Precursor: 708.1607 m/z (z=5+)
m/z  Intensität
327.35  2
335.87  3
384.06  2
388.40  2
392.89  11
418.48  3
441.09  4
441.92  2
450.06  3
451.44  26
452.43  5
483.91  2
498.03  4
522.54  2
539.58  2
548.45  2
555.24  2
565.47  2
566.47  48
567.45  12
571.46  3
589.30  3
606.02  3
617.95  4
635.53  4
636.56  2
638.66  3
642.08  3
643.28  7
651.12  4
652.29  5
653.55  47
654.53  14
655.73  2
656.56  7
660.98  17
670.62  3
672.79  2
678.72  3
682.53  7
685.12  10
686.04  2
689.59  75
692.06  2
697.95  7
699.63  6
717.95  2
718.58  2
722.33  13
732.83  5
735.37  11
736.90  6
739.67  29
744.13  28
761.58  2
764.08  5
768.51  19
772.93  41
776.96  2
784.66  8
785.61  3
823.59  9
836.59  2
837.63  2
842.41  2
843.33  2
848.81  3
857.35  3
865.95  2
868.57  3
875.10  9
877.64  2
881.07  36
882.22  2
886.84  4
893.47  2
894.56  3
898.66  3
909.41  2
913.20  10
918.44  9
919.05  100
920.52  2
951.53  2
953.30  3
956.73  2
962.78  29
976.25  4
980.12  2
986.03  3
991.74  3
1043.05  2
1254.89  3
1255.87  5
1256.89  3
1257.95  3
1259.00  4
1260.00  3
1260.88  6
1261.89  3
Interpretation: [TMTpro]-LHDNPLTDENK[TMTpro]EHEADTANMSDK[TMTpro]
Reliability: 0.99
Elemental formula: C130[13C]21H241N35[15N]6O53S; Theoretical neutral mass: 3535.7671 Da; Precursor mass error: +0.0 ppm; Cleavages seen: 5 of 22; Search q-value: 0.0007; From protein: N-alpha-acetyltransferase 15, NatA auxiliary subunit (NAA15, Q9BXJ9); Organism: Homo sapiens; Observed mass: 3535.767 Da; Stretches of unproven order: H2-A18, N19-M20
Interpreted peaks: 689.59 = y13-H2O+++, 566.47 = y2, 653.55 = y3, 451.44 = y1, 654.53 = y3 iso1, 567.45 = y2 iso1, 392.89 = b4++ or y4++, 784.66 = y4 or b4, 452.43 = y1 iso1, 635.53 = y3-H2O, 898.66 = y5, 418.48 = b1

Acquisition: The sample derives from Homo sapiens. Recorded for this sample: strain: HEK293T; material: cell lysate, soluble fraction after heating; treatment: thermal gradient 42-62 °C (PISA). Proteolysis: trypsin. Run on Orbitrap Eclipse, fragmented with CID. Fragment tolerance: 0.5 m/z.